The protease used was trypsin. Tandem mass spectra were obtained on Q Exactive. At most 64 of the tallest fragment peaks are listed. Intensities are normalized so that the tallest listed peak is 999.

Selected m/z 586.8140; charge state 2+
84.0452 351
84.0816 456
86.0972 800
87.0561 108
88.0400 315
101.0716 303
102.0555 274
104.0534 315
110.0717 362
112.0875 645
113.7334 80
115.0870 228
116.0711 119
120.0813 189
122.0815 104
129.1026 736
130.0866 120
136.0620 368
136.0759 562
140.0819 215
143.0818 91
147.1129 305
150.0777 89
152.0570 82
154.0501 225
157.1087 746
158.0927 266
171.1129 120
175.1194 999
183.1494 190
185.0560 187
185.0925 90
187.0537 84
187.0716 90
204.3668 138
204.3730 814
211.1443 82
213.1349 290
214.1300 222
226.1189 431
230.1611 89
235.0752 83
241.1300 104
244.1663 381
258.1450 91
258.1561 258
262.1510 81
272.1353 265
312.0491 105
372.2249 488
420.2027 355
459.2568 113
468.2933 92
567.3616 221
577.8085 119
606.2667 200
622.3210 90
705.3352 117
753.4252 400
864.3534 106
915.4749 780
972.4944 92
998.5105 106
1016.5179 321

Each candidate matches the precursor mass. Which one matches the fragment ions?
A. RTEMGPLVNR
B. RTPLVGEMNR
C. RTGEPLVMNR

Candidate B: RTPLVGEMNR.

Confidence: firm
Interpreted peaks: 175.1194 = y1 | 420.2027 = y3 | 606.2667 = y5 | 705.3352 = y6 | 915.4749 = y8 | 1016.5179 = y9 | 258.1561 = b2 | 468.2933 = b4 | 567.3616 = b5 | 753.4252 = b7 | 998.5105 = b9 | 157.1087 = y1-H2O | 158.0927 = y1-NH3 | 272.1353 = y2-NH3 | 241.1300 = b2-NH3 | 230.1611 = a2 | 577.8085 = parent-H2O²⁺ | 84.0452 = immonium E-H2O | 86.0972 = immonium L/I | 87.0561 = immonium N | 102.0555 = immonium E | 104.0534 = immonium M | 112.0875 = immonium R-NH3